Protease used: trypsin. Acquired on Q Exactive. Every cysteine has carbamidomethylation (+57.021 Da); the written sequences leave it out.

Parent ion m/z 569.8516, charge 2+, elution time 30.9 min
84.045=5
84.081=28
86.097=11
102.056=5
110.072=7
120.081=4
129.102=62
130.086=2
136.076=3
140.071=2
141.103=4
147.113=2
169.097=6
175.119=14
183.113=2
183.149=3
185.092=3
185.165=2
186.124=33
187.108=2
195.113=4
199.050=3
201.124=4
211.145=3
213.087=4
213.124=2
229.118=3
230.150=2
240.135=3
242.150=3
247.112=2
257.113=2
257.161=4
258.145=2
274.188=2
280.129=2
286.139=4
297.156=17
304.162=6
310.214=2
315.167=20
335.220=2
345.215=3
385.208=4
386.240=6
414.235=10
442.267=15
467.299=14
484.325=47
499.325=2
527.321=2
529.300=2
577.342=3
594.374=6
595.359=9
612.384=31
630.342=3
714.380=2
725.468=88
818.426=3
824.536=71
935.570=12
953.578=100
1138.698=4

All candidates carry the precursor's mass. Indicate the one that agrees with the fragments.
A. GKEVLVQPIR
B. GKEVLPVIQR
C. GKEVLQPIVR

C; GKEVLQPIVR. The counts of b and y ions that match are 9 for A, 9 for B and 11 for C.

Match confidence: 0.99
Fragment ions:
- y8, 953.578
- y6, 725.468
- y7, 824.536
- y4, 484.325
- b2, 186.124
- y5, 612.384
- Imm-K-NH3, 84.081
- b3, 315.167
- b3-H2O, 297.156
- y1, 175.119
- y4-NH3, 467.299
- y8-H2O, 935.570
- Imm-L/I, 86.097
- b4, 414.235
- y5-NH3, 595.359
- b2-NH3, 169.097
- a4, 386.240
- Imm-E-H2O, 84.045
- Imm-E, 102.056
- y2-NH3, 257.161
- internal EV-CO, 201.124
- p, 1138.698
- internal PI, 211.145
- internal EV, 229.118
- internal PI-CO, 183.149
- internal LQ, 242.150
- internal KE-H2O, 240.135
- internal PIV, 310.214
- a5, 499.325
- internal KE-CO, 230.150
- internal KE, 258.145
- b5, 527.321
- y2, 274.188